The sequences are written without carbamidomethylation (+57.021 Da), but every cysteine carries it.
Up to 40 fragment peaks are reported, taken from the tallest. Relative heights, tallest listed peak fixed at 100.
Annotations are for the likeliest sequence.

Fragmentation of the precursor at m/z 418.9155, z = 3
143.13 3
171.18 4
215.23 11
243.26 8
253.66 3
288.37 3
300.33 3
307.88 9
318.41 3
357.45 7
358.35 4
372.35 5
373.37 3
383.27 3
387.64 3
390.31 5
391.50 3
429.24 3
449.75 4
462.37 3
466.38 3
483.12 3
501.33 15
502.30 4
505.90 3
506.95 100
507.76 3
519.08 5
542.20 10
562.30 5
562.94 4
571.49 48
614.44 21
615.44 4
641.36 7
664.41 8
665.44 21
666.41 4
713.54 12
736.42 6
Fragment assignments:
y3+ +KPK	372.35
y4+ +E	501.33
y5+ +I	614.44
y5++	307.88
y6+ +V	713.54
y6++	357.45
y9++ +DAI	506.95
y10++ +E	571.49
b2+ +LE	243.26
b4+ +DA	429.24
b5+ +I	542.20
b6+ +V	641.36
a2+	215.23
y4+ 13C	502.30
y5+ 13C	615.44
Peptide matches:
* LEDAIVIEKPK, secure, 99%
Elemental formula: C57H99N13O18
Theoretical neutral mass: 1253.7231 Da
Precursor mass error: +1.2 ppm
Bond coverage: 7 of 10
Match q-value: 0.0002
Source protein: vesicle-fusing ATPase (Vps4, Q9Y162)
Organism: Drosophila melanogaster
Precursor neutral mass: 1253.725 Da
Stretches of unproven order: D3-A4, K9-K11

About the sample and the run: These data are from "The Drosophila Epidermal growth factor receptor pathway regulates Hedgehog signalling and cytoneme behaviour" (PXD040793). The origin of the sample is Drosophila melanogaster. Experimental condition: material: whole larvae; genotype: act-Gal4, Gal80ts > UAS-Ihog-RFP; treatment: RFP-Trap pull-down of Ihog-RFP; time: 18 h transgene expression; extract: RFP-Trap immunoprecipitate. Proteins were digested with trypsin. Spectra were acquired by CID fragmentation; the instrument was LTQ Orbitrap Velos. Low-resolution MS/MS; allow 0.5 m/z on fragment masses.